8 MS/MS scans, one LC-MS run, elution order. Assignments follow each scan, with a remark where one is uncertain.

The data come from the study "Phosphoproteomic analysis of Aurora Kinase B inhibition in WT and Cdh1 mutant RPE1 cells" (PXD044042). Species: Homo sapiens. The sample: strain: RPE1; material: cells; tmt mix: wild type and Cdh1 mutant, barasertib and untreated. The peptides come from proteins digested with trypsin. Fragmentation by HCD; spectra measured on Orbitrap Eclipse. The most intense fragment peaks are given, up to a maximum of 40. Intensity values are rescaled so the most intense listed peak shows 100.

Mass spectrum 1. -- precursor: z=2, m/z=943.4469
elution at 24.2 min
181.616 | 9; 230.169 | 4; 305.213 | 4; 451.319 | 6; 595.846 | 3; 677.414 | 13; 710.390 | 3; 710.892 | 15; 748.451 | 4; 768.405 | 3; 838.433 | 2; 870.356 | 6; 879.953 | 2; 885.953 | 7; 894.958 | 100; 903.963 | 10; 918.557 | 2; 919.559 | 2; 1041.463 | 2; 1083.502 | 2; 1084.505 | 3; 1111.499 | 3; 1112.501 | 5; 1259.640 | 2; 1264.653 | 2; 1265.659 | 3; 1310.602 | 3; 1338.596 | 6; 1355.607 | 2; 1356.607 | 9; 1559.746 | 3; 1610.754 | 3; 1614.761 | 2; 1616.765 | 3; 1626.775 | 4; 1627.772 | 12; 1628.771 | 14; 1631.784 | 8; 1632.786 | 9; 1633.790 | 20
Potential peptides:
- (ac)-AAS(ph)DTERDGLAPEK(tmtpro) [75%]
- (ac)-AASDT(ph)ERDGLAPEK(tmtpro) [15%]
These differ only in where the modification sits.
Annotation, taking the likeliest candidate:
181.616 | 9 = unassigned; 230.169 | 4 = unassigned; 305.213 | 4 = tag ion; 451.319 | 6 = y1+; 595.846 | 3 = unassigned; 677.414 | 13 = y3+; 710.390 | 3 = y10++; 710.892 | 15 = unassigned; 748.451 | 4 = y4+; 768.405 | 3 = unassigned; 838.433 | 2 = unassigned; 870.356 | 6 = b8-H3PO4+; 879.953 | 2 = unassigned; 885.953 | 7 = unassigned; 894.958 | 100 = unassigned; 903.963 | 10 = unassigned; 918.557 | 2 = y6+; 919.559 | 2 = unassigned; 1041.463 | 2 = unassigned; 1083.502 | 2 = unassigned; 1084.505 | 3 = unassigned; 1111.499 | 3 = b11-H3PO4+; 1112.501 | 5 = unassigned; 1259.640 | 2 = unassigned; 1264.653 | 2 = unassigned; 1265.659 | 3 = unassigned; 1310.602 | 3 = unassigned; 1338.596 | 6 = unassigned; 1355.607 | 2 = unassigned; 1356.607 | 9 = unassigned; 1559.746 | 3 = unassigned; 1610.754 | 3 = unassigned; 1614.761 | 2 = unassigned; 1616.765 | 3 = unassigned; 1626.775 | 4 = unassigned; 1627.772 | 12 = unassigned; 1628.771 | 14 = unassigned; 1631.784 | 8 = unassigned; 1632.786 | 9 = unassigned; 1633.790 | 20 = unassigned

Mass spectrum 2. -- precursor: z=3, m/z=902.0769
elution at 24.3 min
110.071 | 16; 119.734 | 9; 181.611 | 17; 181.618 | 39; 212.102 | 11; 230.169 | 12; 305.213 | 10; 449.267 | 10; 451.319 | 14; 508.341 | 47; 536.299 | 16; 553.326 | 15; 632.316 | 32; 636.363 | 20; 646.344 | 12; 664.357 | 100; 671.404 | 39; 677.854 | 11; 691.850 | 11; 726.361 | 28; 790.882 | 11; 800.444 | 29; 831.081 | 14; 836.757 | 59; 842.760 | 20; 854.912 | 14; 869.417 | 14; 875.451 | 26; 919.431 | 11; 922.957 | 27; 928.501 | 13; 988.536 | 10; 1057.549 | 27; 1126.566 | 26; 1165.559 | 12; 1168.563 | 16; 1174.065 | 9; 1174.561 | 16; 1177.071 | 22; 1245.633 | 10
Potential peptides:
- (tmtpro)-GSSQPNLS(ph)TSHS(ph)EQEYGK(tmtpro) [75%]
- (tmtpro)-GSSQPNLSTS(ph)HS(ph)EQEYGK(tmtpro) [10%]
- (tmtpro)-GSSQPNLST(ph)SHS(ph)EQEYGK(tmtpro) [10%]
These differ only in where the modification sits.
Annotation, taking the likeliest candidate:
110.071 | 16 = H immonium; 119.734 | 9 = unassigned; 181.611 | 17 = unassigned; 181.618 | 39 = unassigned; 212.102 | 11 = int PN; 230.169 | 12 = unassigned; 305.213 | 10 = tag ion; 449.267 | 10 = b2+; 451.319 | 14 = y1+; 508.341 | 47 = y2+; 536.299 | 16 = b3+; 553.326 | 15 = unassigned; 632.316 | 32 = y8-H3PO4++; 636.363 | 20 = a4+; 646.344 | 12 = b4-H2O+; 664.357 | 100 = b4+; 671.404 | 39 = y3+; 677.854 | 11 = unassigned; 691.850 | 11 = b11-H3PO4++; 726.361 | 28 = y10-H3PO4++; 790.882 | 11 = unassigned; 800.444 | 29 = y4+; 831.081 | 14 = unassigned; 836.757 | 59 = unassigned; 842.760 | 20 = unassigned; 854.912 | 14 = unassigned; 869.417 | 14 = precursor-H3PO4+++; 875.451 | 26 = b6+; 919.431 | 11 = unassigned; 922.957 | 27 = unassigned; 928.501 | 13 = y5+; 988.536 | 10 = b7+; 1057.549 | 27 = y6+; 1126.566 | 26 = y7-H3PO4+; 1165.559 | 12 = unassigned; 1168.563 | 16 = unassigned; 1174.065 | 9 = unassigned; 1174.561 | 16 = unassigned; 1177.071 | 22 = unassigned; 1245.633 | 10 = b10-H3PO4+

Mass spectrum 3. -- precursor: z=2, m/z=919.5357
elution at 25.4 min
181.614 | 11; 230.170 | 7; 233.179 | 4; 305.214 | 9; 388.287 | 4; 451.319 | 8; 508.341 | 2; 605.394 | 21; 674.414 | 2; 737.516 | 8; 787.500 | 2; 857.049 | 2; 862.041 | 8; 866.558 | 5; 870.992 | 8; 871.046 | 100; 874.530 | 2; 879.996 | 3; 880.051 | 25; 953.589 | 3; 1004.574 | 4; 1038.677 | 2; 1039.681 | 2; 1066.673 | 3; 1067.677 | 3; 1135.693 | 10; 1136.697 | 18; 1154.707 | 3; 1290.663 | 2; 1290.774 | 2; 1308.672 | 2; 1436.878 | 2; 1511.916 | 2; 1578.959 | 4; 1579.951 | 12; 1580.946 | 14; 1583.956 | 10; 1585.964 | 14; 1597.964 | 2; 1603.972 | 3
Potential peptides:
- (tmtpro)-K(tmtpro)ESLS(ph)PGK(tmtpro) [99%]
PTMs: a TMTpro tag on the N-terminus, a TMTpro tag on K1, phosphorylation on S5 and a TMTpro tag on K8
Share of listed intensity explained: 23%
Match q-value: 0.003
Annotation:
181.614 | 11 = unassigned; 230.170 | 7 = unassigned; 233.179 | 4 = unassigned; 305.214 | 9 = tag ion; 388.287 | 4 = unassigned; 451.319 | 8 = y1+; 508.341 | 2 = y2+; 605.394 | 21 = y3+; 674.414 | 2 = y4-H3PO4+; 737.516 | 8 = b1+; 787.500 | 2 = y5-H3PO4+; 857.049 | 2 = unassigned; 862.041 | 8 = unassigned; 866.558 | 5 = b2+; 870.992 | 8 = unassigned; 871.046 | 100 = unassigned; 874.530 | 2 = y6-H3PO4+; 879.996 | 3 = unassigned; 880.051 | 25 = unassigned; 953.589 | 3 = b3+; 1004.574 | 4 = unassigned; 1038.677 | 2 = a4+; 1039.681 | 2 = a4+ 13C; 1066.673 | 3 = b4+; 1067.677 | 3 = b4+ 13C; 1135.693 | 10 = b5-H3PO4+; 1136.697 | 18 = unassigned; 1154.707 | 3 = unassigned; 1290.663 | 2 = unassigned; 1290.774 | 2 = unassigned; 1308.672 | 2 = unassigned; 1436.878 | 2 = unassigned; 1511.916 | 2 = unassigned; 1578.959 | 4 = unassigned; 1579.951 | 12 = unassigned; 1580.946 | 14 = unassigned; 1583.956 | 10 = unassigned; 1585.964 | 14 = unassigned; 1597.964 | 2 = unassigned; 1603.972 | 3 = unassigned

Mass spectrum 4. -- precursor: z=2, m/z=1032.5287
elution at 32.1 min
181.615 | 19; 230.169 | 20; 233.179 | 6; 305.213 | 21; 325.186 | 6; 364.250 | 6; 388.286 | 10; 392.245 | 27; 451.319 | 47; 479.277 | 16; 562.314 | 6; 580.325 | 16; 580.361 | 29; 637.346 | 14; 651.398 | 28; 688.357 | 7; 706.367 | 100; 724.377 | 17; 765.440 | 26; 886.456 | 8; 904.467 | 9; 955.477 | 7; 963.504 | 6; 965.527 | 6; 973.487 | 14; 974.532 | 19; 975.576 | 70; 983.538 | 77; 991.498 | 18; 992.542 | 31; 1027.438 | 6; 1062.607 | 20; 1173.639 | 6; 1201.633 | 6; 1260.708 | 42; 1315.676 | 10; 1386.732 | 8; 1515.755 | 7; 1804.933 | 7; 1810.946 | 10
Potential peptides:
- (tmtpro)-SSTGS(ph)PTSPLNAEK(tmtpro) [80%]
- (tmtpro)-SSTGSPT(ph)SPLNAEK(tmtpro) [15%]
These differ only in where the modification sits.
Annotation, taking the likeliest candidate:
181.615 | 19 = unassigned; 230.169 | 20 = unassigned; 233.179 | 6 = unassigned; 305.213 | 21 = tag ion; 325.186 | 6 = int PLN; 364.250 | 6 = a1+; 388.286 | 10 = unassigned; 392.245 | 27 = b1+; 451.319 | 47 = y1+; 479.277 | 16 = b2+; 562.314 | 6 = b3-H2O+; 580.325 | 16 = b3+; 580.361 | 29 = y2+; 637.346 | 14 = b4+; 651.398 | 28 = y3+; 688.357 | 7 = unassigned; 706.367 | 100 = b5-H3PO4+; 724.377 | 17 = unassigned; 765.440 | 26 = y4+; 886.456 | 8 = unassigned; 904.467 | 9 = b7-H3PO4+; 955.477 | 7 = unassigned; 963.504 | 6 = unassigned; 965.527 | 6 = unassigned; 973.487 | 14 = unassigned; 974.532 | 19 = unassigned; 975.576 | 70 = y6+; 983.538 | 77 = precursor-H3PO4++; 991.498 | 18 = b8-H3PO4+; 992.542 | 31 = unassigned; 1027.438 | 6 = unassigned; 1062.607 | 20 = y7+; 1173.639 | 6 = unassigned; 1201.633 | 6 = b10-H3PO4+; 1260.708 | 42 = y9+; 1315.676 | 10 = b11-H3PO4+; 1386.732 | 8 = unassigned; 1515.755 | 7 = b13-H3PO4+; 1804.933 | 7 = unassigned; 1810.946 | 10 = unassigned

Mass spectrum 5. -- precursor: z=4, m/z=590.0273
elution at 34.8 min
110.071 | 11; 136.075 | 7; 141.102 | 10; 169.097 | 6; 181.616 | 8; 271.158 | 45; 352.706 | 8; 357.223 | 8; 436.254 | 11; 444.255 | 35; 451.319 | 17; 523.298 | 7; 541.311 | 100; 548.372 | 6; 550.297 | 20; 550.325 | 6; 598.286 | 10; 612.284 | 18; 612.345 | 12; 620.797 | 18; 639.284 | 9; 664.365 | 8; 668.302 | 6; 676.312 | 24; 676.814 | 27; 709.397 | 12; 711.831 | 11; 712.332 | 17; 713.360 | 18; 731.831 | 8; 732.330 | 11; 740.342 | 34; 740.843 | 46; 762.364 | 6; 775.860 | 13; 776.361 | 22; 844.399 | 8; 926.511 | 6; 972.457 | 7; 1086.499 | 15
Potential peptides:
- (tmtpro)-MNYMQNHQAGAPAPSLS(ph)R [90%]
- (tmtpro)-MNYMQNHQAGAPAPS(ph)LSR [10%]
These differ only in where the modification sits.
PTMs: a TMTpro tag on the N-terminus and phosphorylation on S17
Share of listed intensity explained: 84%
Annotation, taking the likeliest candidate:
110.071 | 11 = H immonium; 136.075 | 7 = Y immonium; 141.102 | 10 = int AP-CO; 169.097 | 6 = int AP; 181.616 | 8 = unassigned; 271.158 | 45 = y5-H3PO4++; 352.706 | 8 = unassigned; 357.223 | 8 = y3-H3PO4+; 436.254 | 11 = b1+; 444.255 | 35 = y4-H3PO4+; 451.319 | 17 = unassigned; 523.298 | 7 = unassigned; 541.311 | 100 = y5-H3PO4+; 548.372 | 6 = unassigned; 550.297 | 20 = b2+; 550.325 | 6 = unassigned; 598.286 | 10 = unassigned; 612.284 | 18 = b7++; 612.345 | 12 = y6-H3PO4+; 620.797 | 18 = unassigned; 639.284 | 9 = y5+; 664.365 | 8 = unassigned; 668.302 | 6 = unassigned; 676.312 | 24 = b8++; 676.814 | 27 = b8++ 13C; 709.397 | 12 = y7-H3PO4+; 711.831 | 11 = b9++; 712.332 | 17 = b9++ 13C; 713.360 | 18 = b3+; 731.831 | 8 = b10-NH3++; 732.330 | 11 = b10-NH3++ 13C; 740.342 | 34 = b10++; 740.843 | 46 = b10++ 13C; 762.364 | 6 = unassigned; 775.860 | 13 = b11++; 776.361 | 22 = b11++ 13C; 844.399 | 8 = b4+; 926.511 | 6 = unassigned; 972.457 | 7 = b5+; 1086.499 | 15 = b6+

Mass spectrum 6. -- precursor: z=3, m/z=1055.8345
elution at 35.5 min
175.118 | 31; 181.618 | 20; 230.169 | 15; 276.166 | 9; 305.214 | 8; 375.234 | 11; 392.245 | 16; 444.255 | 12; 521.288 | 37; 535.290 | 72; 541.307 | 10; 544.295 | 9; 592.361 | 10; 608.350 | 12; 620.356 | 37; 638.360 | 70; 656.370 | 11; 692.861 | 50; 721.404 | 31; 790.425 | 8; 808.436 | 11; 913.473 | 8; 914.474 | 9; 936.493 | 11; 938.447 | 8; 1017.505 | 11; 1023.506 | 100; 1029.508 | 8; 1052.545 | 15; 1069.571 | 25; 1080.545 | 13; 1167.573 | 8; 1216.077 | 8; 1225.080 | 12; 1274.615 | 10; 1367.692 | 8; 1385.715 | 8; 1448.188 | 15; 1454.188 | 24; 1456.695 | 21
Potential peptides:
- (tmtpro)-SEVTSQSGLSNSSDSLDSSTRPPS(ph)VTR [90%]
PTMs: a TMTpro tag on the N-terminus and phosphorylation on S24
Share of listed intensity explained: 60%
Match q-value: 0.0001
Annotation:
175.118 | 31 = y1+; 181.618 | 20 = unassigned; 230.169 | 15 = unassigned; 276.166 | 9 = y2+; 305.214 | 8 = tag ion; 375.234 | 11 = y3+; 392.245 | 16 = b1+; 444.255 | 12 = y4-H3PO4+; 521.288 | 37 = b2+; 535.290 | 72 = y10-H3PO4++; 541.307 | 10 = y5-H3PO4+; 544.295 | 9 = unassigned; 592.361 | 10 = a3+; 608.350 | 12 = unassigned; 620.356 | 37 = b3+; 638.360 | 70 = y6-H3PO4+; 656.370 | 11 = unassigned; 692.861 | 50 = y13-H3PO4++; 721.404 | 31 = b4+; 790.425 | 8 = b5-H2O+; 808.436 | 11 = b5+; 913.473 | 8 = unassigned; 914.474 | 9 = unassigned; 936.493 | 11 = b6+; 938.447 | 8 = unassigned; 1017.505 | 11 = unassigned; 1023.506 | 100 = unassigned; 1029.508 | 8 = unassigned; 1052.545 | 15 = a8+; 1069.571 | 25 = y10-H3PO4+; 1080.545 | 13 = b8+; 1167.573 | 8 = unassigned; 1216.077 | 8 = unassigned; 1225.080 | 12 = unassigned; 1274.615 | 10 = unassigned; 1367.692 | 8 = unassigned; 1385.715 | 8 = unassigned; 1448.188 | 15 = unassigned; 1454.188 | 24 = unassigned; 1456.695 | 21 = unassigned

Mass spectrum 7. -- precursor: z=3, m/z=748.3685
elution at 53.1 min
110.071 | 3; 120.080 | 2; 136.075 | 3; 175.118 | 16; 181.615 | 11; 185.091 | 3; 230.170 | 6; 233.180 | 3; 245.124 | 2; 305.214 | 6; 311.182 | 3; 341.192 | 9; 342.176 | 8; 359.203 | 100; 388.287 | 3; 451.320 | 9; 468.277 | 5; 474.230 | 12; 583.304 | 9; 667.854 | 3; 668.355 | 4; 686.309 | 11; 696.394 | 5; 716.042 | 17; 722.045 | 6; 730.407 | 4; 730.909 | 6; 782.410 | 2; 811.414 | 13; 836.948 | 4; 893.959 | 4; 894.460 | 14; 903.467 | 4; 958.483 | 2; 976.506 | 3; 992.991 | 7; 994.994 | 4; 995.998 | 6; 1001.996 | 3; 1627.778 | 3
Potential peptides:
- (tmtpro)-YDLDFK(tmtpro)S(ph)PDDPSR [99%]
PTMs: a TMTpro tag on the N-terminus, a TMTpro tag on K6 and phosphorylation on S7
Share of listed intensity explained: 67%
Annotation:
110.071 | 3 = unassigned; 120.080 | 2 = F immonium; 136.075 | 3 = Y immonium; 175.118 | 16 = y1+; 181.615 | 11 = unassigned; 185.091 | 3 = int PS; 230.170 | 6 = unassigned; 233.180 | 3 = unassigned; 245.124 | 2 = y2-NH3+; 305.214 | 6 = tag ion; 311.182 | 3 = unassigned; 341.192 | 9 = y3-H2O+; 342.176 | 8 = y3-NH3+; 359.203 | 100 = y3+; 388.287 | 3 = unassigned; 451.320 | 9 = unassigned; 468.277 | 5 = b1+; 474.230 | 12 = y4+; 583.304 | 9 = b2+; 667.854 | 3 = y9-H3PO4++; 668.355 | 4 = y9-H3PO4++ 13C; 686.309 | 11 = y6+; 696.394 | 5 = b3+; 716.042 | 17 = unassigned; 722.045 | 6 = unassigned; 730.407 | 4 = b7-H3PO4++; 730.909 | 6 = b7-H3PO4++ 13C; 782.410 | 2 = unassigned; 811.414 | 13 = b4+; 836.948 | 4 = unassigned; 893.959 | 4 = b10-H3PO4++; 894.460 | 14 = unassigned; 903.467 | 4 = unassigned; 958.483 | 2 = b5+; 976.506 | 3 = unassigned; 992.991 | 7 = unassigned; 994.994 | 4 = unassigned; 995.998 | 6 = unassigned; 1001.996 | 3 = unassigned; 1627.778 | 3 = unassigned

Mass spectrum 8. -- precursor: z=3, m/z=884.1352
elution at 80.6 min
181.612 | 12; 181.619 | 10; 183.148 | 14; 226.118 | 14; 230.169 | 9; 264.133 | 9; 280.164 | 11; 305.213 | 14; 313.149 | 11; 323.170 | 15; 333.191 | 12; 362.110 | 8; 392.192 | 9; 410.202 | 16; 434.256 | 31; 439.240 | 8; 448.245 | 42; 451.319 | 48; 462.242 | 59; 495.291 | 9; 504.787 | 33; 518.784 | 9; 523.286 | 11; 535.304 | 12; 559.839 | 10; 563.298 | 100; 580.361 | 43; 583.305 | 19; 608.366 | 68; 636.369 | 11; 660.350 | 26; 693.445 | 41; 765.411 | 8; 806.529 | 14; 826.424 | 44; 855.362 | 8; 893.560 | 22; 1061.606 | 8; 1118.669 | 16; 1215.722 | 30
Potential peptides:
- (tmtpro)-EEPPS(ph)PIEATPPQSLLEK(tmtpro) [99%]
PTMs: a TMTpro tag on the N-terminus, phosphorylation on S5 and a TMTpro tag on K18
Share of listed intensity explained: 68%
Annotation:
181.612 | 12 = unassigned; 181.619 | 10 = unassigned; 183.148 | 14 = unassigned; 226.118 | 14 = int PQ; 230.169 | 9 = unassigned; 264.133 | 9 = unassigned; 280.164 | 11 = unassigned; 305.213 | 14 = tag ion; 313.149 | 11 = int PQS; 323.170 | 15 = int PPQ; 333.191 | 12 = unassigned; 362.110 | 8 = int PPS(ph); 392.192 | 9 = unassigned; 410.202 | 16 = int PPQS; 434.256 | 31 = b1+; 439.240 | 8 = unassigned; 448.245 | 42 = unassigned; 451.319 | 48 = y1+; 462.242 | 59 = unassigned; 495.291 | 9 = unassigned; 504.787 | 33 = unassigned; 518.784 | 9 = unassigned; 523.286 | 11 = int PPQSL; 535.304 | 12 = a2+; 559.839 | 10 = y7++; 563.298 | 100 = b2+; 580.361 | 43 = y2+; 583.305 | 19 = unassigned; 608.366 | 68 = y8++; 636.369 | 11 = int PPQSLL; 660.350 | 26 = b3+; 693.445 | 41 = y3+; 765.411 | 8 = unassigned; 806.529 | 14 = y4+; 826.424 | 44 = b5-H3PO4+; 855.362 | 8 = unassigned; 893.560 | 22 = y5+; 1061.606 | 8 = unassigned; 1118.669 | 16 = y7+; 1215.722 | 30 = y8+